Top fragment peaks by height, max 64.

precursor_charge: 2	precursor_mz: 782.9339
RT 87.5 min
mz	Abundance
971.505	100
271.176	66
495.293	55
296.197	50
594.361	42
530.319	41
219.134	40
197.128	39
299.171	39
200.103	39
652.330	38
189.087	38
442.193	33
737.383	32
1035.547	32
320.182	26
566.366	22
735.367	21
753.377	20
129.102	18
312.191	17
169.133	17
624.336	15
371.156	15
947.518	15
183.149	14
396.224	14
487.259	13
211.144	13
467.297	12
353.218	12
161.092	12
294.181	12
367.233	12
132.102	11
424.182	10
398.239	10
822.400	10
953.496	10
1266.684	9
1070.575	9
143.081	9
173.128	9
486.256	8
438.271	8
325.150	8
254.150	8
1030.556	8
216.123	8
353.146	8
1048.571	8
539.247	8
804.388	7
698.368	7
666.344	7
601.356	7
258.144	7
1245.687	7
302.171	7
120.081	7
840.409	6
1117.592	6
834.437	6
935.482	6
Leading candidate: AAGVPVVPGTDAPITSL
Certainty: 0.99
Could also be: -
Modified residues: none | Theoretical neutral mass: 1563.8508 Da | Matched intensity: 73% | Bonds covered: 11 of 16 | Protein: Pyruvate carboxylase, mitochondrial (PC, P11498) | Protein positions: 161-177 | Species: Homo sapiens | Neutral mass: 1563.853 Da | Order not shown by the fragments: P8-D11, P13-I14
Matched peaks:
132.102,y1
143.081,b2
161.092,internal TS-CO
169.133,internal VP-CO
183.149,internal PI-CO
189.087,internal TS
197.128,internal VP
200.103,b3
211.144,internal PI
219.134,y2
254.150,internal GVP
271.176,a4
294.181,internal PIT-H2O
296.197,internal VPV
299.171,b4
302.171,y3-H2O
312.191,internal PIT
320.182,y3
353.218,internal GVPV
371.156,internal PGTD
396.224,b5
442.193,internal PGTDA
467.297,a6
495.293,b6
530.319,y5
539.247,internal PGTDAP
566.366,a7
594.361,b7
601.356,y6
698.368,y7-H2O
953.496,y10-H2O
971.505,y10
1035.547,b12
1070.575,y11
1245.687,b14
1266.684,y13

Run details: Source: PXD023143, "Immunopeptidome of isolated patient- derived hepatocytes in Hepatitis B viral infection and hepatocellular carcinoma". Species of origin: Homo sapiens. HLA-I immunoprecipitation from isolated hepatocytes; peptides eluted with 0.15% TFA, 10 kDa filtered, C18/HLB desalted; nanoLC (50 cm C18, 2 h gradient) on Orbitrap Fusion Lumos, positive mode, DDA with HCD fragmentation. Experimental condition: extract: HLA-I bound peptides (immunoprecipitation). The peptides were analyzed without enzymatic digestion. The fragmentation method was HCD, and the measurements were made on Orbitrap Fusion Lumos.